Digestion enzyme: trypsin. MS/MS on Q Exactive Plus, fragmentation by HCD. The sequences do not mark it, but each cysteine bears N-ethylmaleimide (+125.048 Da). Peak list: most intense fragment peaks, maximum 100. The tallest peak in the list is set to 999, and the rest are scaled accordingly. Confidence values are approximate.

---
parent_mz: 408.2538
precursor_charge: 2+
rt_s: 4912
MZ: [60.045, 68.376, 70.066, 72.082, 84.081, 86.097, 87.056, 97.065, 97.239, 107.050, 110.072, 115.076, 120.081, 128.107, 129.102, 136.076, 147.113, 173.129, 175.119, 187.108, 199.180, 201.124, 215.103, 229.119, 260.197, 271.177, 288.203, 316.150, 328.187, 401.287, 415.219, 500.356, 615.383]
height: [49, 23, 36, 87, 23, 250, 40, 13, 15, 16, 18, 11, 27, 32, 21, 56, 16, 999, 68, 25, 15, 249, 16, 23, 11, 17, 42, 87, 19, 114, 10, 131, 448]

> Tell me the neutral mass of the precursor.
Multiplying (m/z − 1.00728) by 2 gives a neutral mass of 814.493 Da.

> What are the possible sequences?
1. SLDVLLR [99%]

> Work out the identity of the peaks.
y1 175.119, y2 288.203, y3 401.287, y4 500.356, y5 615.383, b2 201.124, b3 316.150, b4 415.219, y2-NH3 271.177, a1 60.045, a2 173.129, int(DV-CO) 187.108, int(DV) 215.103, int(LD) 229.119, int(LDV) 328.187, imm(V) 72.082, imm(L/I) 86.097

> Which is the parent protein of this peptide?
Chaperone Ric-8 (ric8a, Q9W358), residues 346 to 352.

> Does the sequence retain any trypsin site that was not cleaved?
It has none.